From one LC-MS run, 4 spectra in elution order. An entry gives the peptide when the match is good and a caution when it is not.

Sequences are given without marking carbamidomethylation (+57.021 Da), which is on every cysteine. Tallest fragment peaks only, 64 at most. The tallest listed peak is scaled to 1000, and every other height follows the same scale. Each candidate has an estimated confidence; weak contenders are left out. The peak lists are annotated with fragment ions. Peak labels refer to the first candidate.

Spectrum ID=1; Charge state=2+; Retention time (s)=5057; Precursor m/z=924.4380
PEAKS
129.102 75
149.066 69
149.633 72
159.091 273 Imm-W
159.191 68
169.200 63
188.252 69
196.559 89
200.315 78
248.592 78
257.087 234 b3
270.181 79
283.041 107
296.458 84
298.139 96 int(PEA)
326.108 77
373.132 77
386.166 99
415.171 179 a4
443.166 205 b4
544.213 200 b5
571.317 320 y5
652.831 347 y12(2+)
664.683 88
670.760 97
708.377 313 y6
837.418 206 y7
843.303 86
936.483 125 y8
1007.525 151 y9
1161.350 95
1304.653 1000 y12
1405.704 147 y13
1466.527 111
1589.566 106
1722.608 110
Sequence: (+27.99)-GGNWTPEAAVEHPEAVR [85%]

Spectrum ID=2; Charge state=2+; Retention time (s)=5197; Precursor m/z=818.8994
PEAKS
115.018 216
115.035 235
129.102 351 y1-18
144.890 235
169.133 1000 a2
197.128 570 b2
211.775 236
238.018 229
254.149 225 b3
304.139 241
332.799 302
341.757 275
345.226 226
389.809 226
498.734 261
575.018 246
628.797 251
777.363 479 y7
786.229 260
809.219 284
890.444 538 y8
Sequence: PVGSMQFLGDEETVK [90%]

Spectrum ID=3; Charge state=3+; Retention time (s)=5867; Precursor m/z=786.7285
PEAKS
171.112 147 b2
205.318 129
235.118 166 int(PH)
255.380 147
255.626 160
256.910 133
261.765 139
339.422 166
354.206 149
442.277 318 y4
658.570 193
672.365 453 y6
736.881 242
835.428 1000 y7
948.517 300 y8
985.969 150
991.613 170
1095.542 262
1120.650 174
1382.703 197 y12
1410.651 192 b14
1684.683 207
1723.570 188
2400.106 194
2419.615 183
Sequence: GIGGEVTPHQDATFLYTEPLGR [90%]

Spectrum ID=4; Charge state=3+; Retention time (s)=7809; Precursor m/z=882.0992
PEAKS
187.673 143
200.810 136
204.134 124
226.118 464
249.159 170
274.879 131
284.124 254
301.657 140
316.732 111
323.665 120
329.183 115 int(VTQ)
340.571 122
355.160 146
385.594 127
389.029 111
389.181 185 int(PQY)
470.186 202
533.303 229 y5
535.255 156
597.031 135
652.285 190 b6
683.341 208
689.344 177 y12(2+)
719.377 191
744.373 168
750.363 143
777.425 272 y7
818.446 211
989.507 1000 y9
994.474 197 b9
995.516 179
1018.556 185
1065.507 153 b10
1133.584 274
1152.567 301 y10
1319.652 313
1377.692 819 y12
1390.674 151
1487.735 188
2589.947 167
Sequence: GHN(+0.98)GWVTQIATTPQYPDMILSASR [80%]

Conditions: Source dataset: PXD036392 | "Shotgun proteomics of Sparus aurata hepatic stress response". The sample is from Sparus aurata. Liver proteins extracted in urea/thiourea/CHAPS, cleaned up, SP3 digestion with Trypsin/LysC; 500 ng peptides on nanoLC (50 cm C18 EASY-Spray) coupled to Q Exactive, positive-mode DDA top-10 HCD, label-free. Sample details: material: liver; trial: overcrowding; time: 54 days. enzyme=trypsin. Acquired on Q Exactive.